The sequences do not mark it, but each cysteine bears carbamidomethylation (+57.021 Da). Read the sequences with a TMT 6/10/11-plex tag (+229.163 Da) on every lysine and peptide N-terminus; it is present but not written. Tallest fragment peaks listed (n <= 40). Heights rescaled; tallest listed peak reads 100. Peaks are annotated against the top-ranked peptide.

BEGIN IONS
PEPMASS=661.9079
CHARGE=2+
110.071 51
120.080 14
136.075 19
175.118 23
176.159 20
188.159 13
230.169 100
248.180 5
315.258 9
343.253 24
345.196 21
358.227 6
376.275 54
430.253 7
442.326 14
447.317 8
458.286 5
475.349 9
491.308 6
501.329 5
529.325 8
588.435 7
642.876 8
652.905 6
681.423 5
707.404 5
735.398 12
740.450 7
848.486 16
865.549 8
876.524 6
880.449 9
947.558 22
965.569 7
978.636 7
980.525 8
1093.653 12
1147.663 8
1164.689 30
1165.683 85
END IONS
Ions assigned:
  376.275 y1
  681.423 y4
  430.253 b2
  529.325 b3
  947.558 b7
  501.329 a3
  652.905 parent-H2O(2+)
  120.080 F immonium
Match: EAVLASFK
Probability: 65%
Could also be: DLGGYLVK, probability 15%
The evidence is split between these peptides.
Observed mass: 1321.801 Da

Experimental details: The sample originates from Nematostella vectensis. Sample conditions: material: decellularized mesoglea (extracellular matrix). Proteolytic enzyme: trypsin. The spectra were recorded on Q Exactive.